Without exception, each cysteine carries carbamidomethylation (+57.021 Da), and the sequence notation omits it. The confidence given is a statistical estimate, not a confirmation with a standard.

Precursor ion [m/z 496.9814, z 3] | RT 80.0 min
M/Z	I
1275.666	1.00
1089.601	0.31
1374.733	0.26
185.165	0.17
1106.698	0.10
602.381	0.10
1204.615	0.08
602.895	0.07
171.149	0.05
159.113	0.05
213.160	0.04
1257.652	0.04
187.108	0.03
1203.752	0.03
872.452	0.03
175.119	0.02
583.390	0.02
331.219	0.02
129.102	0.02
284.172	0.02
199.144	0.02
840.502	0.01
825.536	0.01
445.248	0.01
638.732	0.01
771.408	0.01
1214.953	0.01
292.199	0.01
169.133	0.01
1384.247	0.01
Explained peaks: y10 (1106.70), y11 2+ (602.38), a2 (159.11), b2 (187.11), y11 (1203.75), y1 (175.12), y5 (583.39), y7 (825.54), y5 2+ (292.20)
Possible sequences:
- SVVPPAINKPVVLR (prob. 0.90)
Chemical formula: C69H121N19O17
Theoretical neutral mass: 1487.9188 Da
Intensity explained: 15%
Backbone bonds with an ion: 6 of 13
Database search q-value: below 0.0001
Neutral mass: 1487.922 Da
Order not fixed by the main ion series: S1-V2, P5-I7, N8-K9, P10-L13

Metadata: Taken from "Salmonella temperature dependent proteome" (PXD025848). organism=Salmonella enterica subsp. enterica serovar Typhimurium str. 14028S. Recorded for this sample: strain: 14028s (NCTC 12023); genotype: wild type; material: whole cell lysate; treatment: growth temperature 20 °C; medium: LB medium. Enzyme used for proteolysis: trypsin. Mass spectrometer: Q Exactive.